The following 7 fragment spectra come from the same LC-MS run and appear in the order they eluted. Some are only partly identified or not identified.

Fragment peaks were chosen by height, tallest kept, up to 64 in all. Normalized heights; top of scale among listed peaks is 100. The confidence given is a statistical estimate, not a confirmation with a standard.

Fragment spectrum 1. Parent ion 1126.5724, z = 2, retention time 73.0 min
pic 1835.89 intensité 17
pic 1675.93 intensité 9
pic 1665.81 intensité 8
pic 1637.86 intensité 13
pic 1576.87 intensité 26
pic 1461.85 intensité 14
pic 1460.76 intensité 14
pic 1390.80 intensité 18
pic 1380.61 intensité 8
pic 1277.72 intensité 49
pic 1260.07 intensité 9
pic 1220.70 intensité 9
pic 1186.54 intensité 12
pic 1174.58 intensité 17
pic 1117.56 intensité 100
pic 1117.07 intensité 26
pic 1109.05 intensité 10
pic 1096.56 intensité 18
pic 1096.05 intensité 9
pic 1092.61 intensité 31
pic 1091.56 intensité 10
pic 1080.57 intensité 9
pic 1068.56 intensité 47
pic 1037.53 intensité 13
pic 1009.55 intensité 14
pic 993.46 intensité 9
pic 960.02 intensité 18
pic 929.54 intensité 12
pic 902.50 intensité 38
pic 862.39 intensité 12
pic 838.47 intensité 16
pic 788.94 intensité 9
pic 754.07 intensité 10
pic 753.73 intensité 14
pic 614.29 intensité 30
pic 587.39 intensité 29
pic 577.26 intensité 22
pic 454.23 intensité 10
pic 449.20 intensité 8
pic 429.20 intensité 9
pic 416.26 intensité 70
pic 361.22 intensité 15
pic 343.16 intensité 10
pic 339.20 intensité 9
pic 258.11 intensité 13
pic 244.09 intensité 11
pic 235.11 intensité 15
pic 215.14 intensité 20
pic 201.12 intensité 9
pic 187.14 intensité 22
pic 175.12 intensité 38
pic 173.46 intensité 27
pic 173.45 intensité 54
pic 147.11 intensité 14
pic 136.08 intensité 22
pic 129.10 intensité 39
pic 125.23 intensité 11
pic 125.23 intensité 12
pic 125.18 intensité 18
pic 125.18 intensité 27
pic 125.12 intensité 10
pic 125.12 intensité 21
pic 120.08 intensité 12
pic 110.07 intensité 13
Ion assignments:
H immonium	110.07
y1	175.12
a2	201.12
b3	343.16
y3	416.26
b5	614.29
y17 2+	1068.56
b9	1091.56
precursor-H2O 2+	1117.07
precursor-NH3 2+	1117.56
y13	1637.86
b15	1835.89
Assignment: DINRDNILHLWC(+57.02)VADQIR via the M+1 peak (prob. 40%)

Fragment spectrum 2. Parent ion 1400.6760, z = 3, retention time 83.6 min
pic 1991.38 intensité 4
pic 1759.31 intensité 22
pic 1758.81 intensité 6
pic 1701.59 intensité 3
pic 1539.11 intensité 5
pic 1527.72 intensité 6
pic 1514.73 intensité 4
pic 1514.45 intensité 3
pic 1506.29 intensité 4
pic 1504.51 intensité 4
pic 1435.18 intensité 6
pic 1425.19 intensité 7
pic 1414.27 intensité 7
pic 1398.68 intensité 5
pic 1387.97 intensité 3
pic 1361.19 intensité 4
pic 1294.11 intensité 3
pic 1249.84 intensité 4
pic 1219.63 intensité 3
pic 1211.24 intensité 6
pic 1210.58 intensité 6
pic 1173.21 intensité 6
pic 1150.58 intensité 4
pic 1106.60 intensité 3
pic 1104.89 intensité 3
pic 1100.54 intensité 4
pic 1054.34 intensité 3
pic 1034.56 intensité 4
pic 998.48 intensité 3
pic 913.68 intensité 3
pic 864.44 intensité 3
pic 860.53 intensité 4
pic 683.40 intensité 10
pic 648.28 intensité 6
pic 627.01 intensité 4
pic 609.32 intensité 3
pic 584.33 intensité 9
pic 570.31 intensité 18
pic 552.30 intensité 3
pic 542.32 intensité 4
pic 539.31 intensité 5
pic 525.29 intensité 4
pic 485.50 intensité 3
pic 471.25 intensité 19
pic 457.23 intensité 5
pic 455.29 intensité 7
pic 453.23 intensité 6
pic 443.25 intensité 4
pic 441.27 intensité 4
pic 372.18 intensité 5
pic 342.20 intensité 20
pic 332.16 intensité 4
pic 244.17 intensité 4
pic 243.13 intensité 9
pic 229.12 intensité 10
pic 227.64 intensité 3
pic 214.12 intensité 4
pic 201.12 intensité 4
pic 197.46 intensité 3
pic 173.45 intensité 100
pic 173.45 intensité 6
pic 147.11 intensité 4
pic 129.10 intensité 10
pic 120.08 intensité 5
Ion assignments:
F immonium	120.08
y1-H2O	129.10
y1	147.11
a2	201.12
b2	229.12
int(PAY)	332.16
b3	342.20
int(ELE)	372.18
a4	443.25
b4-H2O	453.23
int(LEVL)	455.29
b4	471.25
a5	542.32
b5-H2O	552.30
b5	570.31
int(PAYMNA)	648.28
b6	683.40
y15 2+	864.44
y26 2+	1435.18
y28 2+	1527.72
y32 2+	1758.81
y32 2+ 13C	1759.31
Assignment: VELEVLPAYMNAPDAMADDAIEIHP(+15.99)GTPNVYFTNHISK via the M+1 peak (prob. 25%); VELEVLPAYMNAPDAMADDAIEIH(+15.99)PGTPNVYFTNHISK via the M+1 peak (prob. 15%); VELEVLPAYMNAPDAMADDAIEIHPGTPNVYFTNH(+15.99)ISK via the M+1 peak (prob. 15%); VELEVLPAYMNAPDAM(+15.99)ADDAIEIHPGTPNVYFTNHISK via the M+1 peak (prob. 5%)

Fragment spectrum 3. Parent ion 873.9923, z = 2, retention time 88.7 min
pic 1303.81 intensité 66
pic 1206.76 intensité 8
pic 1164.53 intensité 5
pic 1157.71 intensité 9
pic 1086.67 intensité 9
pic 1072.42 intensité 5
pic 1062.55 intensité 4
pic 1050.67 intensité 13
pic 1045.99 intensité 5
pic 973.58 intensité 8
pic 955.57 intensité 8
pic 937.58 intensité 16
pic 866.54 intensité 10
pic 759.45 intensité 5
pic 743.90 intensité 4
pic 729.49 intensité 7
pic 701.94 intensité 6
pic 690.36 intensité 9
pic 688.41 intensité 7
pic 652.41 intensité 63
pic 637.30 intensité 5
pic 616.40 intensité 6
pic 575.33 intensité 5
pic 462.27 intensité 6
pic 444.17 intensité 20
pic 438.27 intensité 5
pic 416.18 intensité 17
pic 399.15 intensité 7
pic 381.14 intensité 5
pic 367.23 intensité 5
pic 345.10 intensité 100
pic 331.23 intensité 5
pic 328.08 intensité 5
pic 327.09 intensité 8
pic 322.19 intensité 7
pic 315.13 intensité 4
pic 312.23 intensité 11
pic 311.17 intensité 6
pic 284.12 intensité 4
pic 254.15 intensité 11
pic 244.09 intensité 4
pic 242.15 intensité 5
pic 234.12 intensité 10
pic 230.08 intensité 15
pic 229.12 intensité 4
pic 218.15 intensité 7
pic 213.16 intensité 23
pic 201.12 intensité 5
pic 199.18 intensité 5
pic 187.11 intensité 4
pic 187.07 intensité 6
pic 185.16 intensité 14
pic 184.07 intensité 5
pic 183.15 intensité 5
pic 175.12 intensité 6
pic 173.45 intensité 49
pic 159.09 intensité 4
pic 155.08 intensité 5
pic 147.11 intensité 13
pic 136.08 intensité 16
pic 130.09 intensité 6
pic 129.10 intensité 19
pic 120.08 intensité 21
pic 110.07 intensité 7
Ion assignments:
H immonium	110.07
y1-H2O	129.10
y1-NH3	130.09
y1	147.11
int(PG)	155.08
int(VI-CO)	185.16
y2-NH3	201.12
int(VI)	213.16
y2	218.15
b2	230.08
int(VPG)	254.15
int(IAH)	322.19
b3-H2O	327.09
b3-NH3	328.08
y3	331.23
b3	345.10
int(PGVI)	367.23
a4	416.18
int(PGVIA)	438.27
b4	444.17
int(PGVIAH)	575.33
y6	616.40
y13 2+	652.41
y14 2+	701.94
y7	729.49
y15 2+	759.45
y8	866.54
y9	937.58
y10	1050.67
y12	1206.76
y13	1303.81
Assignment: NN(+0.98)DVPGVIAHIATILAK (prob. 65%); N(+0.98)NDVPGVIAHIATILAK (prob. 30%)

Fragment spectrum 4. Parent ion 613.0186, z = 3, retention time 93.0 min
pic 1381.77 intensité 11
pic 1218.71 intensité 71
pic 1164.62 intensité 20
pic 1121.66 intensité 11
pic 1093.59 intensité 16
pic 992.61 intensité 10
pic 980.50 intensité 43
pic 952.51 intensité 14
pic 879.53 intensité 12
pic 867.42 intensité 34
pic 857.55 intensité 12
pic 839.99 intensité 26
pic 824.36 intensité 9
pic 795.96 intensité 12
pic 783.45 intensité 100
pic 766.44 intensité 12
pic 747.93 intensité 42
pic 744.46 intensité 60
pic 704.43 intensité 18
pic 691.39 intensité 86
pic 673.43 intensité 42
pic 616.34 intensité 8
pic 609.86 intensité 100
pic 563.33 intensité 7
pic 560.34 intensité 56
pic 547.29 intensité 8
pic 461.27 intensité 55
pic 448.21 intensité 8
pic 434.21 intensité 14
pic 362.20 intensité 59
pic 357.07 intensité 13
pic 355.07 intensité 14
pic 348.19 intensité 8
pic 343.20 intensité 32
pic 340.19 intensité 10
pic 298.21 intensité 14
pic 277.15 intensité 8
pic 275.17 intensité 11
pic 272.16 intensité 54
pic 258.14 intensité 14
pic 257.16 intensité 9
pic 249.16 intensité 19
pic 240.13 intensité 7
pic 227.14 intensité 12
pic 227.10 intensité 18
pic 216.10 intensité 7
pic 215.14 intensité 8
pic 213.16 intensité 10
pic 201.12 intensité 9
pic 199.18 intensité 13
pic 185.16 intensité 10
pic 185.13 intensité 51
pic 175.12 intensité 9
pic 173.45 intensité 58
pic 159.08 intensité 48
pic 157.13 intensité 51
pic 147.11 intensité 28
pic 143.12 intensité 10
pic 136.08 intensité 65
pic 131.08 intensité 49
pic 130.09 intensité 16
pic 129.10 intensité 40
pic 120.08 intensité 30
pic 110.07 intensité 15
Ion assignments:
y1-H2O	129.10
y1-NH3	130.09
a2	131.08
Y immonium	136.08
y1	147.11
int(AI-CO)	157.13
b2	159.08
int(AI)	185.13
int(LV-CO)	185.16
int(LV)	213.16
int(SQ)	216.10
int(IY-CO)	249.16
y2-H2O	257.16
y2-NH3	258.14
b3	272.16
y2	275.17
int(IY)	277.15
int(IAI)	298.21
b4	343.20
int(AIY)	348.19
y3	362.20
y4	461.27
y5	560.34
y11 2+	609.86
y6	673.43
y12 2+	691.39
y7	744.46
y13 2+	747.93
y14 2+	783.45
y15 2+	839.99
y8	857.55
b8	867.42
a9	952.51
b9	980.50
b10	1093.59
y10	1121.66
b11	1164.62
y11	1218.71
y12	1381.77
Assignment: SAIAIYPELLALVVSQK and a sodium ion in place of a proton (+21.982 Da), position not fixed by the fragments (prob. 90%)

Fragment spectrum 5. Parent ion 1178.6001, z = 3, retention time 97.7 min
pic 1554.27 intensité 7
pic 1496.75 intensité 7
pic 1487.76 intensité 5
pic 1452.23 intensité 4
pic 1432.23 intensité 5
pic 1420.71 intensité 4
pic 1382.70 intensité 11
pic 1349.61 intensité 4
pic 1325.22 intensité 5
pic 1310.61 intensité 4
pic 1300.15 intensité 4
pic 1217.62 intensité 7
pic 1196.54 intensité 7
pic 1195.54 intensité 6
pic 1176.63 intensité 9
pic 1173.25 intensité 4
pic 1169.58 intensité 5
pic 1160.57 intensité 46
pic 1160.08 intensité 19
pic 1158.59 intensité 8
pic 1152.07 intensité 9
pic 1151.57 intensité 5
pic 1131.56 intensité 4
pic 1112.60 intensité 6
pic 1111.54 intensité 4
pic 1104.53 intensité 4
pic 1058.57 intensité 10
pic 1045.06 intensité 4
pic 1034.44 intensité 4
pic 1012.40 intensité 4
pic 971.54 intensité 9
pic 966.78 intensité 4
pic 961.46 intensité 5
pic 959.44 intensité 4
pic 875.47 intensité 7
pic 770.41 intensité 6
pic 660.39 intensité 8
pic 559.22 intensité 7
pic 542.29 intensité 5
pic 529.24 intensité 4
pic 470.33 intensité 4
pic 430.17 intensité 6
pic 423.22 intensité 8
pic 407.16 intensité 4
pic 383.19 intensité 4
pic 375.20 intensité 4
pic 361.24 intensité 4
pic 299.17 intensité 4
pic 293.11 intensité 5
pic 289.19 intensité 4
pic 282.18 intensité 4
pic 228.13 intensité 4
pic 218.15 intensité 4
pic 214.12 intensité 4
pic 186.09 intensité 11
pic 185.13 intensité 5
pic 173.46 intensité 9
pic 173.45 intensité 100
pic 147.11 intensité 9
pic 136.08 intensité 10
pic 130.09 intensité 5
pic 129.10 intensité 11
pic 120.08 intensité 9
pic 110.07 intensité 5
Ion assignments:
H immonium	110.07
F immonium	120.08
y1-H2O	129.10
y1-NH3	130.09
Y immonium	136.08
y1	147.11
b2	186.09
y2	218.15
int(LPA)	282.18
y3	289.19
b3	299.17
b5	542.29
b7	770.41
y17 2+	961.46
b10	1104.53
y21 2+	1158.59
b11	1217.62
y12	1310.61
Assignment: ANLKDEVGYNLPAIIHFDLVEGDSLDIEYAAK via the M+1 peak (prob. 25%); ANLKDEVGYN(+0.98)LPAIIHFDLVEGDSLDIEYAAK (prob. 15%)

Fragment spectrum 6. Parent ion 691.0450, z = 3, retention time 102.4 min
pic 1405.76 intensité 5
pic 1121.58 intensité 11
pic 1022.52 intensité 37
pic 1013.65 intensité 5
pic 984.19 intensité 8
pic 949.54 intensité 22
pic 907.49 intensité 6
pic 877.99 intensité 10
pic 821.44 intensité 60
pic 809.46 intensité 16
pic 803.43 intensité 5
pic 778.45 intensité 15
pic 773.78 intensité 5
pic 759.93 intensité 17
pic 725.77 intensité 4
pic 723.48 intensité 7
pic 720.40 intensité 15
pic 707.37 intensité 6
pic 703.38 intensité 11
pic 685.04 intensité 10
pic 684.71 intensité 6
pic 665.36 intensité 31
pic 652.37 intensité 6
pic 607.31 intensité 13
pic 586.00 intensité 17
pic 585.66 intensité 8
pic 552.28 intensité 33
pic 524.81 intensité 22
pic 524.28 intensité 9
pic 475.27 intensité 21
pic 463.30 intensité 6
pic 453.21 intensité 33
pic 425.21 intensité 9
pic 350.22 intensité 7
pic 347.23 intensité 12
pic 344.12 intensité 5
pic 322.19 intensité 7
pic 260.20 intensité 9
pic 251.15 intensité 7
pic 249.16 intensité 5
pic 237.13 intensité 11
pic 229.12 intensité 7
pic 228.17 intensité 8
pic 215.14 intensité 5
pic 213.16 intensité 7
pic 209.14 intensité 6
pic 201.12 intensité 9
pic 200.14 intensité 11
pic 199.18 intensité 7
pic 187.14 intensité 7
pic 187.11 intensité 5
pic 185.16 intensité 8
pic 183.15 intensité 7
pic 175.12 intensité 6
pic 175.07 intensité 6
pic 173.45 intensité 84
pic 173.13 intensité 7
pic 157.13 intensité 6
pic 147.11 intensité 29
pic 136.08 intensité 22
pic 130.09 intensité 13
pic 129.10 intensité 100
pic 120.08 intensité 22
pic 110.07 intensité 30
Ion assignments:
H immonium	110.07
y1-H2O	129.10
y1-NH3	130.09
y1	147.11
int(SL-CO)	173.13
a2	175.07
int(VI-CO)	185.16
int(TL-CO)	187.14
int(SL)	201.12
int(HV-CO)	209.14
int(VI)	213.16
int(TL)	215.14
int(VK)	228.17
int(HV)	237.13
int(LH)	251.15
y2	260.20
y3	347.23
int(LHV)	350.22
a4	425.21
b4	453.21
int(LHVI)	463.30
y8 2+	475.27
a5	524.28
y9 2+	524.81
b5	552.28
y15 3+	585.66
y15 3+ 13C	586.00
y5	607.31
y17 3+	652.37
b6	665.36
precursor-H2O 3+	684.71
precursor-NH3 3+	685.04
y12 2+	703.38
y6	720.40
y13 2+	759.93
b7	778.45
y7-H2O	803.43
y14 2+	809.46
y7	821.44
y15 2+	877.99
b8	907.49
y8	949.54
b9	1022.52
b10	1121.58
y12	1405.76
Assignment: DSLHVIIEDVKTLMESLK via the M+1 peak (prob. 99%)
PTMs: none; Monoisotopic mass: 2069.1078 Da; Explained intensity: 76%

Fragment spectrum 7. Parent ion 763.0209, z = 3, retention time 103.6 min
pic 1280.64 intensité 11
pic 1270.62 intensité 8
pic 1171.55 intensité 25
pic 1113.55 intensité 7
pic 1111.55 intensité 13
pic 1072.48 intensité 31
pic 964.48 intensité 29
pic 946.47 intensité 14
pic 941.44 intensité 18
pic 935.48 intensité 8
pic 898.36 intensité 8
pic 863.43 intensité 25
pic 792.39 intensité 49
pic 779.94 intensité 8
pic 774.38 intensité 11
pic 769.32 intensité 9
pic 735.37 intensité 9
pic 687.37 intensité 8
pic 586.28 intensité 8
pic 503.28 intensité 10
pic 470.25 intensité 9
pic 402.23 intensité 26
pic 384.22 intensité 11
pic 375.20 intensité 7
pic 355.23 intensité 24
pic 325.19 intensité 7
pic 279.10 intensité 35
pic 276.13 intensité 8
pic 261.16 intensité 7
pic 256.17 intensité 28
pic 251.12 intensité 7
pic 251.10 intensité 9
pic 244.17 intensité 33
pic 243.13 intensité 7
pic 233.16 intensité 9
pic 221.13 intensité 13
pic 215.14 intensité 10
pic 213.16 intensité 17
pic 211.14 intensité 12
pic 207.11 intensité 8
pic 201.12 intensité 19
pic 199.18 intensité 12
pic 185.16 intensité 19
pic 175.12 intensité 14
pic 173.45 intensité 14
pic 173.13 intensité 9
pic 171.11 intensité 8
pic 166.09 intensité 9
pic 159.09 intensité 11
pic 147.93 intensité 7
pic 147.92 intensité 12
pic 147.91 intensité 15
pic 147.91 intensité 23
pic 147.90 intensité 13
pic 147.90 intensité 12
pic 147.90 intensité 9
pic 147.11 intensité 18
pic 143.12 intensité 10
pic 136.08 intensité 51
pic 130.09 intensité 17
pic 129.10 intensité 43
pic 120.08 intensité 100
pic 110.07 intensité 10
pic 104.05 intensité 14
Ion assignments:
M immonium	104.05
F immonium	120.08
y1-H2O	129.10
y1-NH3	130.09
Y immonium	136.08
y1	147.11
int(LF-CO)	233.16
y2	244.17
a2	251.10
int(LF)	261.16
b2	279.10
y4-H2O	384.22
y4	402.23
y5	503.28
y7	735.37
y8-H2O	774.38
y8	792.39
y9	863.43
y10-H2O	946.47
y10	964.48
y11	1111.55
Assignment: YDMFDLFAATFTAGTMTGTPK via the M+1 peak (prob. 99%)
PTMs: none; Monoisotopic mass: 2285.0384 Da; Explained intensity: 50%

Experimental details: Species in the dataset: Sulfurospirillum multivorans and Sulfurospirillum cavolei NBRC 109482. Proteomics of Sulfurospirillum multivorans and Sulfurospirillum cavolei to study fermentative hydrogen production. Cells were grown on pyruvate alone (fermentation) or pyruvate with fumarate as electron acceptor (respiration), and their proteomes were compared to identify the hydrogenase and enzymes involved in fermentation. Recorded for this sample: material: cells; extract: crude extract, short SDS gel cleanup. For digestion, trypsin was used. Instrument = Orbitrap Fusion; fragmentation = HCD.